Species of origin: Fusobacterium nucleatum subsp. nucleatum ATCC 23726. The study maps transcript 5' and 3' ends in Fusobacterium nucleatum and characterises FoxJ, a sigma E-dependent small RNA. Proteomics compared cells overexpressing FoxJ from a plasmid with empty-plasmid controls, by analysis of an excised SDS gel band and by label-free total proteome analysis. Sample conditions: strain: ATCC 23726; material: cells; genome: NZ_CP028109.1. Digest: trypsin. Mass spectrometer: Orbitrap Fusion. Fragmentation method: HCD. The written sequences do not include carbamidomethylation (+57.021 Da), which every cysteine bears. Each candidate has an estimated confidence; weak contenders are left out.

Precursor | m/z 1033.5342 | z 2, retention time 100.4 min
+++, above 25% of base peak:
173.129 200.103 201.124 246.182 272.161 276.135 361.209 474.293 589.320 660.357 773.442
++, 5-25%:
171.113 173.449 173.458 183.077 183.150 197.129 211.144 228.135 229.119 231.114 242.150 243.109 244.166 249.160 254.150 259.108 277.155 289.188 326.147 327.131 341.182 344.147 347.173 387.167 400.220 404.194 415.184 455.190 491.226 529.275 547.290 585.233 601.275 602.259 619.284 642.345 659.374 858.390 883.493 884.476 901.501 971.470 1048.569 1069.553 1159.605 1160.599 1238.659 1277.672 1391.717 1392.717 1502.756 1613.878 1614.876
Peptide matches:
  SLAQFQNTQFQIAN[Deamidated]LDVK (99%)
Elemental formula: C92H144N24O30
Share of listed intensity explained: 74%
Cleavages seen: 14 of 17
Taxon: Fusobacterium nucleatum
Observed mass: 2065.054 Da
Peaks accounted for: 173.129: a2, 200.103: internal-AQ, 201.124: b2, 229.119: internal-N[Deamidated]L, 242.150: internal-QI, 243.109: internal-QN, 244.166: a3, 246.182: y2, 254.150: b3-H2O, 272.161: b3, 276.135: internal-QF, 344.147: internal-N[Deamidated]LD, 347.173: internal-AQF, 361.209: y3, 400.220: b4, 404.194: internal-QFQ, 415.184: internal-AN[Deamidated]LD, 474.293: y4, 491.226: internal-FQNT, 529.275: b5-H2O, 547.290: b5, 589.320: y5, 642.345: y6-H2O, 660.357: y6, 773.442: y7, 883.493: y8-H2O, 884.476: y8-NH3, 901.501: y8, 1048.569: y9, 1159.605: y10-NH3, 1160.599: y10-NH3 isotope, 1277.672: y11, 1391.717: y12, 1392.717: y12 isotope, 1502.756: y13-NH3